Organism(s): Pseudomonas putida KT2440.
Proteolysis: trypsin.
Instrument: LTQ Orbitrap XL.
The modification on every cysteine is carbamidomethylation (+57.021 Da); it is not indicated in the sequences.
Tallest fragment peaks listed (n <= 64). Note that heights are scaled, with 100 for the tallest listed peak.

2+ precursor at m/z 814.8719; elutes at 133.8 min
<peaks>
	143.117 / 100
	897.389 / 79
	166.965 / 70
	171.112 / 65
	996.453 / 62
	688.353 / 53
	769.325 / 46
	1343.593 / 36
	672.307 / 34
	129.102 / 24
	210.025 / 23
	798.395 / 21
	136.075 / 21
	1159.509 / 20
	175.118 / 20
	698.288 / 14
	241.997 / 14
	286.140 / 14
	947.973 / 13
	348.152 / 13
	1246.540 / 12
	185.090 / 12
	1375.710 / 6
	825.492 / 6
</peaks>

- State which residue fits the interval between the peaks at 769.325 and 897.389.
  A residue mass of 128.059, that of glutamine (Q), matches the observed gap of 128.064.

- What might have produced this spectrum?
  {"GIDPSYVQAAECYR": "confident, 99%"}

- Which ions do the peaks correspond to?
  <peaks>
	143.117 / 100 [a2]
	897.389 / 79 [y7]
	166.965 / 70 [none]
	171.112 / 65 [b2]
	996.453 / 62 [y8]
	688.353 / 53 [none]
	769.325 / 46 [y6]
	1343.593 / 36 [y11]
	672.307 / 34 [y11²⁺]
	129.102 / 24 [none]
	210.025 / 23 [none]
	798.395 / 21 [none]
	136.075 / 21 [imm. Y]
	1159.509 / 20 [y9]
	175.118 / 20 [y1]
	698.288 / 14 [y5]
	241.997 / 14 [none]
	286.140 / 14 [b3]
	947.973 / 13 [none]
	348.152 / 13 [internal PSY]
	1246.540 / 12 [y10]
	185.090 / 12 [internal PS]
	1375.710 / 6 [none]
	825.492 / 6 [none]
</peaks>

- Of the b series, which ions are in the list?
  b2 and b3.